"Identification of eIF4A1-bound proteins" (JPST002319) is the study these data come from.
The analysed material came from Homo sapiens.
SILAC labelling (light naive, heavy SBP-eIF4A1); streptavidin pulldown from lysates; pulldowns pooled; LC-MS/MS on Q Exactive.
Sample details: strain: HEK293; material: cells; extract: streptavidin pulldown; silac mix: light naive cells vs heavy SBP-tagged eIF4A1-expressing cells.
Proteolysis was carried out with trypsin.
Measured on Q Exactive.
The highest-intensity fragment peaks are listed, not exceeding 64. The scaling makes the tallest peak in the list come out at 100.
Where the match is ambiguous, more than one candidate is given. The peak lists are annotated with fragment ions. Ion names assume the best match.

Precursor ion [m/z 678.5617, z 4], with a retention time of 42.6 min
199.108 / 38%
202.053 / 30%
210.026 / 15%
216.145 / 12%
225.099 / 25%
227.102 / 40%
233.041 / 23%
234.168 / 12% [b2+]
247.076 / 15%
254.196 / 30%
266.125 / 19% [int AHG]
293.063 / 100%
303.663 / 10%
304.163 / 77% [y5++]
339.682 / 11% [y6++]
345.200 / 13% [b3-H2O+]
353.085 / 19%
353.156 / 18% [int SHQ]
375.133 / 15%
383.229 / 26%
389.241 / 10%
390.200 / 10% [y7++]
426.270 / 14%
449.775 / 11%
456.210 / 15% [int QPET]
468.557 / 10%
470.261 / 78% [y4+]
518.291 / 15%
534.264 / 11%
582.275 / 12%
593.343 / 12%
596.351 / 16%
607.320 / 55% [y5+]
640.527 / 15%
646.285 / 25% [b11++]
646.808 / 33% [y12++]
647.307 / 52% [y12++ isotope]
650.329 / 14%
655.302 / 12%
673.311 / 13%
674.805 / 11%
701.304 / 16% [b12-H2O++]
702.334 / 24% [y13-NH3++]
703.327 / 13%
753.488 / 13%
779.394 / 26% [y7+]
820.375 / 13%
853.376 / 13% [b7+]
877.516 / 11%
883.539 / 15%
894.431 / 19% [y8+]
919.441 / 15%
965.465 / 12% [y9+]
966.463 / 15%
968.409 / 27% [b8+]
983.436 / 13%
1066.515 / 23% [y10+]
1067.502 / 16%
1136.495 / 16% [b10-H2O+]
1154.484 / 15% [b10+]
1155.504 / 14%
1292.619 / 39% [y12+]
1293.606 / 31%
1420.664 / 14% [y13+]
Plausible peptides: {"K[Label:13C(6)15N(2)]PEC[Carbamidomethyl]GSWDVSHQPETADTAHGVER[Label:13C(6)15N(4)]": "99%"}
Mods: a heavy SILAC label on K1, carbamidomethylation on C4 and a heavy SILAC label on R24; Calculated monoisotopic mass: 2710.2161 Da; Backbone bonds with an ion: 13 of 23; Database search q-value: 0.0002; From protein: Protein PRRC2B (PRRC2B, Q5JSZ5); Protein positions: 865-888; Taxon: Homo sapiens; Neutral mass: 2710.218 Da; Order not fixed by the main ion series: K1-P2, E3-W7, V9-S10, P13-E14, G21-R24